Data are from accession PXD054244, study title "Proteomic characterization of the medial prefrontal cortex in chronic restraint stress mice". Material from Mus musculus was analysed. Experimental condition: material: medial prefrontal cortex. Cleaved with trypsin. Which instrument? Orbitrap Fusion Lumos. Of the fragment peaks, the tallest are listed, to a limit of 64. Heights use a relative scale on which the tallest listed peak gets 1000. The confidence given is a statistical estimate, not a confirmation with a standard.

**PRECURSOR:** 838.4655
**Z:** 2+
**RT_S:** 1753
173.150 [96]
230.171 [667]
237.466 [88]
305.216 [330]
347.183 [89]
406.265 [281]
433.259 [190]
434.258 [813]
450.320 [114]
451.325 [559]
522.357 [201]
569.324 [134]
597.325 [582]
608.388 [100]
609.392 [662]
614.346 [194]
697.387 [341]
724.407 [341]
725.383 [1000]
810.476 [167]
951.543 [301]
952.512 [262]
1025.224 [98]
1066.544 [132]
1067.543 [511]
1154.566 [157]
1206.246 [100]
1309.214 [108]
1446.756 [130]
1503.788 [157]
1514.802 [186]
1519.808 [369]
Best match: (+304.21)-EYQLNDSAK(+304.21) [0.99]
Chemical formula: C61[13C]14H120N14[15N]4O24
Theoretical neutral mass: 1674.9074 Da
Precursor mass error: +5.4 ppm
Share of listed intensity explained: 68%
Backbone bonds with an ion: 7 of 8
From protein: Guanine nucleotide-binding protein G(o) subunit alpha (Gnao1, P18872)
Location: 146-154
Measured neutral mass: 1674.916 Da
Annotation:
mz,ion
451.325,y1
522.357,y2
609.392,y3
724.407,y4
951.543,y6
434.258,b1
597.325,b2
725.383,b3
952.512,b5
1067.543,b6
1154.566,b7
406.265,a1
569.324,a2
697.387,a3
305.216,cleaved tag